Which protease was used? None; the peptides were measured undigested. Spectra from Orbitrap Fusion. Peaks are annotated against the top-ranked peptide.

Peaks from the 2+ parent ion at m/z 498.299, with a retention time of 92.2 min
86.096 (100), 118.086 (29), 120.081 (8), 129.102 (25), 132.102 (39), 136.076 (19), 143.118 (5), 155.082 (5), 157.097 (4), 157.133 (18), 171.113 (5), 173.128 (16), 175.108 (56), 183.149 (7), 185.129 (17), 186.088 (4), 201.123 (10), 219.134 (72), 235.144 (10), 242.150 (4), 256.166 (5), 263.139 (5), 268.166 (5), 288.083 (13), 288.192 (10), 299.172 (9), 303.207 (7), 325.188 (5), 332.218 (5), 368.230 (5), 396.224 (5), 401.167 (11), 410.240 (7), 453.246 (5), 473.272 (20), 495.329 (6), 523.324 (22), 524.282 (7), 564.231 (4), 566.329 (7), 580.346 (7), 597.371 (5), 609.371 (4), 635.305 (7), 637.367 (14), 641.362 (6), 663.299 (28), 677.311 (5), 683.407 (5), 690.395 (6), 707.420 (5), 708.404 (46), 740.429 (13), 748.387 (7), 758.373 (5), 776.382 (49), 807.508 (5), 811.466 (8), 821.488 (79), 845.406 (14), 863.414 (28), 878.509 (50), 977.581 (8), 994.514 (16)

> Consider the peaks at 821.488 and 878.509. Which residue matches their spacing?
The residue mass of glycine (G) is 57.021, which matches the gap of 57.021.

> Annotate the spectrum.
86.096 -> immonium L/I | 821.488 -> b10 | 175.108 -> y2 | 878.509 -> b11 | 708.404 -> b9 | 118.086 -> y1 | 523.324 -> b6 | 473.272 -> y6 | 157.133 -> a2 | 185.129 -> b2 | 637.367 -> b8 | 740.429 -> y9 | 288.192 -> y3 | 299.172 -> int LGGA | 811.466 -> y10 | 410.240 -> b5 | 580.346 -> b7 | 690.395 -> b9-H2O | 495.329 -> a6 | 171.113 -> int LG | 155.082 -> int GP | 683.407 -> y8 | 143.118 -> int LG-CO | 396.224 -> int PLGGA | 268.166 -> int GPL | 256.166 -> b3 | 325.188 -> int GPLG | 157.097 -> y2-H2O | 609.371 -> a8 | 186.088 -> int GGA | 242.150 -> int LAG

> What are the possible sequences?
- ALAGPLGGALGV (very strong)

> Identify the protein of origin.
Neurexophilin-4 (NXPH4, O95158), residues 211 to 222.

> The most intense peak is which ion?
The peak at m/z 86.096 is immonium L/I: the immonium ion of leucine or isoleucine.

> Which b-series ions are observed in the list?
b2, b3, b5, b6, b7, b8, b9, b10 and b11.